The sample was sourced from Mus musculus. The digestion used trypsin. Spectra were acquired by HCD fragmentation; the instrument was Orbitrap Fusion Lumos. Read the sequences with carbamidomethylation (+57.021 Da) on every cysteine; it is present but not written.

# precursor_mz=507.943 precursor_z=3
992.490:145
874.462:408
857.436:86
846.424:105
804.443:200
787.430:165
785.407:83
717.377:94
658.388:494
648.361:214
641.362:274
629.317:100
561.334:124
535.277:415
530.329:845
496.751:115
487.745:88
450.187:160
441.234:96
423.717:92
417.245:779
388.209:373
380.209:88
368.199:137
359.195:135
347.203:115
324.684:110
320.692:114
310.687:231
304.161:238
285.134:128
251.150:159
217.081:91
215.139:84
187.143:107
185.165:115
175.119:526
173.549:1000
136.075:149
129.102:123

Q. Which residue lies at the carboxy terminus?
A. It is arginine (R).

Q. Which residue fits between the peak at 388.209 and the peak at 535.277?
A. The gap is 147.068, which matches phenylalanine (F), residue mass 147.068.

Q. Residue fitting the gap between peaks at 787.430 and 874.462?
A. Gap 87.032: serine (S), residue mass 87.032.

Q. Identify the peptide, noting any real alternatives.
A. IHHFLSEQLLER
Probability correct: 0.99
Alternatives: none

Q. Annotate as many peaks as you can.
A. 175.119 is y1, 217.081 is int. SE, 251.150 is b2, 285.134 is int. HF, 304.161 is y2, 320.692 is y5-18(2+), 324.684 is b5(2+), 359.195 is b6-18(2+), 368.199 is b6(2+), 388.209 is b3, 417.245 is y3, 423.717 is b7-18(2+), 487.745 is b8-18(2+), 496.751 is b8(2+), 530.329 is y4, 535.277 is b4, 641.362 is y5-17, 648.361 is b5, 658.388 is y5, 717.377 is b6-18, 787.430 is y6, 846.424 is b7-18, 857.436 is y7-17, 874.462 is y7, 992.490 is b8

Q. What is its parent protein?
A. E3 ubiquitin-protein ligase DTX3L (Dtx3l, Q3UIR3), residues 197 to 208.

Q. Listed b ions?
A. b2, b3, b4, b5, b6 and b8.